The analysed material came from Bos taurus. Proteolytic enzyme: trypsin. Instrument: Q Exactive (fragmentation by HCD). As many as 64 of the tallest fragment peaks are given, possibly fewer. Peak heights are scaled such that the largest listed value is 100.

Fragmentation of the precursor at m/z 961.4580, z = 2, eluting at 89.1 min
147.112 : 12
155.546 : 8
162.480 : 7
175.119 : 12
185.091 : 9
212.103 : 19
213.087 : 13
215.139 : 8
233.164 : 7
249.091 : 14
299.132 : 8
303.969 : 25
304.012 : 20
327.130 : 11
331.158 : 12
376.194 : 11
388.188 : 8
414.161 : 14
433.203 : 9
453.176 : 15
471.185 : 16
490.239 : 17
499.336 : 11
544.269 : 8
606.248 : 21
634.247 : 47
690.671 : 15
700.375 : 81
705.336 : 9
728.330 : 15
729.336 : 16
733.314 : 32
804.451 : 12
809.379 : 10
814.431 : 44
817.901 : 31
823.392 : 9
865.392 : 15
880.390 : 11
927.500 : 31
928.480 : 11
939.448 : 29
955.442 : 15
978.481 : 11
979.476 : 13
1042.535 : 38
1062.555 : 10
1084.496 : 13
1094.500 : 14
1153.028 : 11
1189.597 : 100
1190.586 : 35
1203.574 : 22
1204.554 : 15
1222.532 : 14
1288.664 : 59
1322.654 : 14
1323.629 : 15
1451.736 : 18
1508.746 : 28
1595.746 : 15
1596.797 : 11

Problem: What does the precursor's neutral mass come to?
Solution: By the relation M = (m/z − 1.00728) × 2, M is 1920.901 Da.

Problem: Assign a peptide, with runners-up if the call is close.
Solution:
1) DPNSGYVFDLNPLNNSR, 99%

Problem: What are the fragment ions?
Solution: 1189.597 = y10, 700.375 = y6, 1288.664 = y11, 634.247 = b6, 814.431 = y7, 1042.535 = y9, 733.314 = b7, 927.500 = y8, 1508.746 = y13, 606.248 = a6, 212.103 = int. PN, 1451.736 = y12, 490.239 = y4, 471.185 = b5, 453.176 = b5-H2O, 1222.532 = b11, 414.161 = b4, 213.087 = b2, 175.119 = y1, 880.390 = b8, 327.130 = b3, 376.194 = y3, 185.091 = a2, 299.132 = a3

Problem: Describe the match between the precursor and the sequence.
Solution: Theory gives m/z 961.4556; the error is then +2.5 ppm.

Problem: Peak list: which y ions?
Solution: y1, y3, y4, y6, y7, y8, y9, y10, y11, y12 and y13.

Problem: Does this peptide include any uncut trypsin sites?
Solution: No site was missed.

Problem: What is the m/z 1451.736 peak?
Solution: That peak, m/z 1451.736, is y12: the last 12 residues (YVFDLNPLNNSR), charge 1+.